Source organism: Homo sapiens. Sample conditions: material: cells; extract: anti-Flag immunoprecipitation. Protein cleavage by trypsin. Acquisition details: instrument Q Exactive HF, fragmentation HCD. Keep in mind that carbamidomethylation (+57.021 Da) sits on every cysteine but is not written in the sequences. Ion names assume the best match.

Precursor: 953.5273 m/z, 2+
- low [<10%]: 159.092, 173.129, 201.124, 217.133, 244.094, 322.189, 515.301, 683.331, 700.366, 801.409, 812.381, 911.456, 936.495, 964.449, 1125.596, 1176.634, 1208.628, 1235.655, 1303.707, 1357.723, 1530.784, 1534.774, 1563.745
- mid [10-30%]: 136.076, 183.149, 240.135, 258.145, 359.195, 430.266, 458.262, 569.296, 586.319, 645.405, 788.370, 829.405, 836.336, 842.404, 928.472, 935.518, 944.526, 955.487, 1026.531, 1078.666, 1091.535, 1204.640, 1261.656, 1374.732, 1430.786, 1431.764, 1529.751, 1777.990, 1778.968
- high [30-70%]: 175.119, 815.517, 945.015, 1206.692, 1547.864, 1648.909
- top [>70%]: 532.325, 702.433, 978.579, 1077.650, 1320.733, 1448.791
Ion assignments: 175.119 is y1 | 322.189 is y2 | 532.325 is y4 | 645.405 is y5 | 702.433 is y6 | 815.517 is y7 | 978.579 is y8 | 1077.650 is y9 | 1206.692 is y10 | 1320.733 is y11 | 1448.791 is y12 | 1547.864 is y13 | 1648.909 is y14 | 258.145 is b2 | 359.195 is b3 | 458.262 is b4 | 586.319 is b5 | 700.366 is b6 | 829.405 is b7 | 928.472 is b8 | 1091.535 is b9 | 1261.656 is b11 | 1374.732 is b12 | 515.301 is y4-NH3 | 1303.707 is y11-NH3 | 1430.786 is y12-H2O | 1431.764 is y12-NH3 | 240.135 is b2-H2O | 569.296 is b5-NH3 | 683.331 is b6-NH3 | 812.381 is b7-NH3 | 911.456 is b8-NH3 | 430.266 is a4 | 801.409 is a7 | 944.526 is precursor-H2O^2+ | 945.015 is precursor-NH3^2+ | 173.129 is int. TV-CO | 201.124 is int. TV | 244.094 is int. NE | 136.076 is imm Y
Possible identities:
1) KETVQNEVYLGLPIFR, high, 99%
Calculated mass: 1905.0360 Da
Share of listed intensity explained: 80%
Cleavages seen: 13 of 15
Taxon: Homo sapiens
Measured neutral mass: 1905.040 Da
Order not shown by the fragments: K1-E2, P13-I14